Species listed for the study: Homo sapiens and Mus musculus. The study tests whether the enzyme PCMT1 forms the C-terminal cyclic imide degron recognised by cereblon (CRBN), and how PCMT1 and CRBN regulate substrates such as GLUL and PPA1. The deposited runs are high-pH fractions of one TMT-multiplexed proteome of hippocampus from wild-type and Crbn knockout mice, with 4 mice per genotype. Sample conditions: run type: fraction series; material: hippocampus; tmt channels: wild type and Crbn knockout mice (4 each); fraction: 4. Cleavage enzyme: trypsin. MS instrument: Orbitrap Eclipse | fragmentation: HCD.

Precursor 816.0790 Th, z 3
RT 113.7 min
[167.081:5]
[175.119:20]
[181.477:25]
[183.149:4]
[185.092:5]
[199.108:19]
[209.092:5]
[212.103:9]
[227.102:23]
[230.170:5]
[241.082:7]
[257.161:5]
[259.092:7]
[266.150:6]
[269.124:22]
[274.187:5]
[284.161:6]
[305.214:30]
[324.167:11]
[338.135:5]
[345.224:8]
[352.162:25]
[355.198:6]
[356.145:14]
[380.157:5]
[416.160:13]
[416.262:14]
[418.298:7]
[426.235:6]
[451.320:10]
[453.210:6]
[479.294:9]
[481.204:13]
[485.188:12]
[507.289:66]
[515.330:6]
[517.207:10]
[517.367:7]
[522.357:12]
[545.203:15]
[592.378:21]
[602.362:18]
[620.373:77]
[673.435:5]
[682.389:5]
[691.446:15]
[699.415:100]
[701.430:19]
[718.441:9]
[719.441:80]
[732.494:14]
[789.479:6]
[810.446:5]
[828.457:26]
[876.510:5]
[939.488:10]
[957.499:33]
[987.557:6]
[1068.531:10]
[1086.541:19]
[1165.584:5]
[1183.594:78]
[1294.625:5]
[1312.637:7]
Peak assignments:
- y_1 +R, 175.119
- y_2 +V, 274.187
- y_3 +A, 345.224
- y_4 +A, 416.262
- y_5 +V, 515.330
- y_6 +S, 602.362
- y_7 +P, 699.415
- y_8 +E, 828.457
- y_9 +E, 957.499
- y_10 +E, 1086.541
- y_11 +P, 1183.594
- y_12 +E, 1312.637
- b_1 +[+304.2071]-W[+15.9949], 507.289
- b_2 +I, 620.373
- b_3 +V, 719.441
- b_7, 987.557
- y_2-NH3, 257.161
- y_7-NH3, 682.389
- y_8-H2O, 810.446
- y_9-H2O, 939.488
- y_10-H2O, 1068.531
- y_11-H2O, 1165.584
- y_12-H2O, 1294.625
- b_3-H2O, 701.430
- a_1, 479.294
- a_2, 592.378
- a_3, 691.446
- internal-PS-H2O, 167.081
- internal-PS, 185.092
- internal-EP-CO, 199.108
- internal-EP-H2O, 209.092
- internal-PGG, 212.103
- internal-EP, 227.102
- internal-EE-H2O, 241.082
- internal-EE, 259.092
- internal-PSV-H2O, 266.150
- internal-PGGG, 269.124
- internal-PSV, 284.161
- internal-EPE-H2O, 338.135
- internal-PSVA, 355.198
- internal-EPE, 356.145
- internal-PGGGM[+15.9949], 416.160
- internal-PSVAA, 426.235
- internal-EPEE, 485.188
- internal-PGGGM[+15.9949]E, 545.203
- whole tag, 305.214
Best match: [+304.2071]-W[+15.9949]IVPGGGM[+15.9949]EPEEEPSVAAVR [favoured, 80%]; or [+304.2071]-W[+15.9949]IVP[+15.9949]GGGMEPEEEPSVAAVR [outside chance, 10%]